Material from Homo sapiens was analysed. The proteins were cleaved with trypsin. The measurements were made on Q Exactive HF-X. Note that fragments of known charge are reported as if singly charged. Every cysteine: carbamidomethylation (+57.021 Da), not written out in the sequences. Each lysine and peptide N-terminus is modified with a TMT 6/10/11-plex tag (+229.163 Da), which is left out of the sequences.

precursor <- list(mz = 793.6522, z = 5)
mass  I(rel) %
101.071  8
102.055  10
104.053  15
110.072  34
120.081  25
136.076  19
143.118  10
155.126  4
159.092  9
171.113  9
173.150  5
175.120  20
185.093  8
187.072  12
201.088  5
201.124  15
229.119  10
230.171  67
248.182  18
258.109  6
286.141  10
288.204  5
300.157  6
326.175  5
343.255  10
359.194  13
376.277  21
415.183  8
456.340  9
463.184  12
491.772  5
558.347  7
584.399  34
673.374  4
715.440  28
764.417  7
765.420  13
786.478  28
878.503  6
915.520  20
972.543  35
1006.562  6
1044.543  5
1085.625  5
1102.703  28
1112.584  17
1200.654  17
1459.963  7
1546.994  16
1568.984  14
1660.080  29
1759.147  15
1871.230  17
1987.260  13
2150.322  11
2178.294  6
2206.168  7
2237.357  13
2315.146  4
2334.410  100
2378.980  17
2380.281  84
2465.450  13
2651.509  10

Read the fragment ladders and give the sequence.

In neutral form, the 5+ precursor at m/z 793.6522 has a mass of 3963.225 Da.

Here is the y series, read from the C-terminus and starting from water plus a proton (19.018):
y1 376.277: +357.259 = K(+229.16)
y? 1102.703: +726.426 = a stretch that the mass alone does not identify
y? 1459.963: +357.260 = K(+229.16)
y? 1546.994: +87.031 = S
y? 1660.080: +113.086 = L/I
y? 1759.147: +99.067 = V
y? 1987.260: +228.113 = a gap that may be D + L/I, or E + V, or M + P (this step gives no order)
y? 2150.322: +163.062 = Y
y? 2237.357: +87.035 = S
y? 2334.410: +97.053 = P
y? 2465.450: +131.040 = M
y? 2651.509: +186.059 = a gap that may be A + D, or E + G (this step gives no order)
Delta mass, final y ion to intact peptide (MH+): 1312.72 = a stretch that the mass alone does not identify

The b ions, taken from the N-terminus, build up from a proton (1.007):
b1 343.255: +342.248 = L/I with the terminal +229.16
b2 456.340: +113.085 = L/I
b3 584.399: +128.059 = Q
b4 715.440: +131.041 = M
b5 786.478: +71.038 = A
b6 915.520: +129.042 = E
b7 972.543: +57.023 = G
b8 1085.625: +113.082 = L/I
b9 1200.654: +115.029 = D

Across the two ladders, b 1200.654 to the complement of y 2651.509: 113.08 = L/I

From these steps alone: LLQMAEGLDL[186.059]MPSY[228.113]VLSK[726.426]K. L is written for L/I.

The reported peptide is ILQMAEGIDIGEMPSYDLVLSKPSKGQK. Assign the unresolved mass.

The gap of 186.059 is GE, calculated 186.064.
The gap of 228.113 is DL, calculated 228.111.
The gap of 726.426 is PSK(tmt)GQ, calculated 726.423.
Calculated mass 3963.224 Da; observed 3963.225 Da.

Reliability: 0.99
Explained peaks: imm Q (101.071), imm E (102.055), imm M (104.053), imm Y (136.076), internal GI-CO (143.118), internal GI (171.113), internal PS (185.093), internal EG (187.072), internal AE (201.088), internal LS (201.124), internal ID (229.119), tag ion (230.171), internal AEG (258.109), internal GID (286.141), internal EGI (300.157), b1 (343.255), y1 (376.277), internal EGID (415.183), b2 (456.340), internal PSYD (463.184), b3 (584.399), b4 (715.440), b5 (786.478), b6 (915.520), b7 (972.543), b8 (1085.625), y6 (1102.703), b9 (1200.654), y7 (1459.963), y8 (1546.994), y9 (1660.080), y10 (1759.147), y12 (1987.260), y13 (2150.322), y14 (2237.357), y15 (2334.410), y16 (2465.450), y18 (2651.509)